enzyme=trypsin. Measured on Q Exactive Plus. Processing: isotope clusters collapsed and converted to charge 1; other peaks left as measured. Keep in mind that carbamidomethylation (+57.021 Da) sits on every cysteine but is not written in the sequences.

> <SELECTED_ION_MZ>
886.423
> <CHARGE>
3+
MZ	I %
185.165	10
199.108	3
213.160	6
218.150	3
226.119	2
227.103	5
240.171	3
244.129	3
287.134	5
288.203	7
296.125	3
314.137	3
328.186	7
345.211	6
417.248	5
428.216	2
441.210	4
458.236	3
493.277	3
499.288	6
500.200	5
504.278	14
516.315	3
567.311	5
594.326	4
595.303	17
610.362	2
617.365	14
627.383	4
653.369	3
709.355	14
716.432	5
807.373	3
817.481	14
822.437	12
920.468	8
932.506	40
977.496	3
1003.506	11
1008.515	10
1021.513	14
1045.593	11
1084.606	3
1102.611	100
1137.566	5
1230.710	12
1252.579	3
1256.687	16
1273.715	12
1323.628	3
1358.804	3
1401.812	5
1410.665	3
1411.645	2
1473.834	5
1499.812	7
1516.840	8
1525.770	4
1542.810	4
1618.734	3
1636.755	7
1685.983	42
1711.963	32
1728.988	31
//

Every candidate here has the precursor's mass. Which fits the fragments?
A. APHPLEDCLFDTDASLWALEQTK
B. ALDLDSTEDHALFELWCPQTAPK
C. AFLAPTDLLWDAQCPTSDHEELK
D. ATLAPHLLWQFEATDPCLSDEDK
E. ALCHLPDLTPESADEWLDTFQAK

ALCHLPDLTPESADEWLDTFQAK, candidate E. b and y ions with a match: 0 for A, 0 for B, 0 for C, 1 for D and 15 for E.

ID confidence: 99%
What each peak is: 218.150 is y(2), 493.277 is y(4), 594.326 is y(5), 709.355 is y(6), 822.437 is y(7), 1008.515 is y(8), 1137.566 is y(9), 1252.579 is y(10), 1323.628 is y(11), 1410.665 is y(12), 1636.755 is y(14), 595.303 is b(5), 807.373 is b(7), 920.468 is b(8), 1021.513 is b(9), 1618.734 is y(14)-H2O, 1003.506 is b(9)-H2O, 567.311 is a(5)